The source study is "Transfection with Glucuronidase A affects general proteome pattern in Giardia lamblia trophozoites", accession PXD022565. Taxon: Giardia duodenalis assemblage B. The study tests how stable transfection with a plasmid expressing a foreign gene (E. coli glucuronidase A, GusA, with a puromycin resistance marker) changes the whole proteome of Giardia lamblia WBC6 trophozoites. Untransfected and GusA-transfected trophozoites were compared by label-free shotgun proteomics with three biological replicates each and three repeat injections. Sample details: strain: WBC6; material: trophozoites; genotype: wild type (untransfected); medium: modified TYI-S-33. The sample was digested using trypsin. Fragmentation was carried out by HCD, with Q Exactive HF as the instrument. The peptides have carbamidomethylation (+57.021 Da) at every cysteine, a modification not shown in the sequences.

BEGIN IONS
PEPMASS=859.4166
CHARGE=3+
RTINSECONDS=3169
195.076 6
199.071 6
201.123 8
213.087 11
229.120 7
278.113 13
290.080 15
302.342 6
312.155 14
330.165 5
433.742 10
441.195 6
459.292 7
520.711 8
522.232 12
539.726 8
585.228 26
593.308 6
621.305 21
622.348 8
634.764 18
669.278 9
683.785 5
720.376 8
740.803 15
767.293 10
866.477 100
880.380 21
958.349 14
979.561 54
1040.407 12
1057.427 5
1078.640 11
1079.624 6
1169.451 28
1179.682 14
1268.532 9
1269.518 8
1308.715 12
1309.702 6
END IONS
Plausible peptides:
1. NPHSDSELCEVETVLPFYNVVK 99%
Modifications: only the fixed ones; Calculated mass: 2575.2265 Da; Mass error: +0.6 ppm; Intensity explained: 83%; Backbone bonds with an ion: 11 of 21; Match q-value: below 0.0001; Measured neutral mass: 2575.228 Da; Order not shown by the fragments: N1-E7, P16-F17, N19-K22
Fragment matches: {"b(2)-17": 195.076, "int TV": 201.123, "int EV": 229.120, "int YN": 278.113, "int CE": 290.080, "int SEL-18": 312.155, "int SEL": 330.165, "y(7)^2": 433.742, "y(4)": 459.292, "b(9)^2": 520.711, "int PFYN": 522.232, "b(10)^2": 585.228, "int PFYNV": 621.305, "y(5)": 622.348, "b(11)^2": 634.764, "int PFYNVV": 720.376, "b(13)-18^2": 740.803, "b(7)": 767.293, "y(7)": 866.477, "b(8)": 880.380, "y(8)": 979.561, "b(9)": 1040.407, "y(9)": 1078.640, "b(10)": 1169.451, "y(10)": 1179.682, "b(11)": 1268.532, "y(11)": 1308.715}